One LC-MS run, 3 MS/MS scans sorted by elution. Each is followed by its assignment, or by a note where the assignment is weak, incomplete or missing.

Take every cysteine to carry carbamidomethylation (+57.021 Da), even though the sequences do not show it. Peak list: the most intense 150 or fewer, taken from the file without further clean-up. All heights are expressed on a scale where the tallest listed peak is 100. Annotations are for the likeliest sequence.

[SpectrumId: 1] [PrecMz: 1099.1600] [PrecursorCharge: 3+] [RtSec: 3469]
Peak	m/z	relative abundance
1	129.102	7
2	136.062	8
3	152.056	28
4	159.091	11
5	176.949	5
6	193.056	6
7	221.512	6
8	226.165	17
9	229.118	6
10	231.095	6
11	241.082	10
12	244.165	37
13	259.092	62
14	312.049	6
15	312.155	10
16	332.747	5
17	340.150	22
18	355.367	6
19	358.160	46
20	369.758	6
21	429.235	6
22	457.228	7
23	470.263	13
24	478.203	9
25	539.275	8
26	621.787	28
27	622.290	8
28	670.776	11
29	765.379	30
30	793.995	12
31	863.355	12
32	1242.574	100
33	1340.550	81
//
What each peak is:
m/z 244.165: y2 +PK
m/z 470.263: y4 +PE
m/z 863.355: y7 +PES[Phospho]
m/z 1340.550: y12
m/z 670.776: y12^2
m/z 259.092: b2 +EE
m/z 358.160: b3 +V
m/z 457.228: b4 +V
m/z 129.102: y1-18
m/z 539.275: y5-98
m/z 765.379: y7-98
m/z 1242.574: y12-98
m/z 621.787: y12-98^2
m/z 241.082: b2-18
m/z 340.150: b3-18
m/z 231.095: a2
m/z 429.235: a4
m/z 229.118: internal EV
m/z 478.203: internal PGEGH
m/z 159.091: W immonium
m/z 622.290: y12-98^2 13C
Sequences that fit:
1) EEVVEQGELNATEEVWIPGEGHPES[Phospho]PEPK, 0.90
Modified residues: phosphorylation on S25
Matched intensity: 82%
From protein: Nestin (NES, P48681)
Taxon: Homo sapiens

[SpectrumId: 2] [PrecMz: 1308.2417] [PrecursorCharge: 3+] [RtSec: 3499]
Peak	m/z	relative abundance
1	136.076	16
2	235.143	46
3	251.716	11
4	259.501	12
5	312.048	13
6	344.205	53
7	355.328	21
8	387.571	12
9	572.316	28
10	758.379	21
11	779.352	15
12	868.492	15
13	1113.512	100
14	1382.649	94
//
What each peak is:
m/z 572.316: y5
m/z 758.379: y7 +GE
m/z 1382.649: y13
m/z 1113.512: b10
m/z 235.143: a2
m/z 136.076: Y immonium
Sequences that fit:
1) YVEPPEMIGPMRPEQFS[Phospho]DEVEPATPEEGEPATQR, 0.50
2) Y[Phospho]VEPPEMIGPMRPEQFSDEVEPATPEEGEPATQR, 0.05

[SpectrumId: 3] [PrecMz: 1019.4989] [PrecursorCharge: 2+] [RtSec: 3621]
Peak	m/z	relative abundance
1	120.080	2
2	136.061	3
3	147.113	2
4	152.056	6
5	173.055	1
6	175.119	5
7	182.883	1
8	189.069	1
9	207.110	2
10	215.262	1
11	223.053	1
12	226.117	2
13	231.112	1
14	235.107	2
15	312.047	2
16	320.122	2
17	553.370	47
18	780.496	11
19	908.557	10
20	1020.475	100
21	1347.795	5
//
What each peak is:
m/z 147.113: y1 +K
m/z 553.370: y5
m/z 780.496: y8 +GGL
m/z 908.557: y9 +Q
m/z 1347.795: y13
m/z 235.107: b2 +SF
m/z 207.110: a2
m/z 226.117: internal PQ
m/z 120.080: F immonium
Sequences that fit:
1) SFSDSS[Phospho]PQTIQGGLPPLVK, 0.55
2) SFS[Phospho]DSSPQTIQGGLPPLVK, 0.15
3) SFSDS[Phospho]SPQTIQGGLPPLVK, 0.15
From protein: Paraneoplastic antigen-like protein 5 (PNMA5, Q96PV4)
Taxon: Homo sapiens

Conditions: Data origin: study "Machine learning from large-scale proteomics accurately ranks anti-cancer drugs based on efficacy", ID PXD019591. Taxonomy: Homo sapiens. Enzyme used for proteolysis: trypsin. The spectra were recorded on Q Exactive Plus.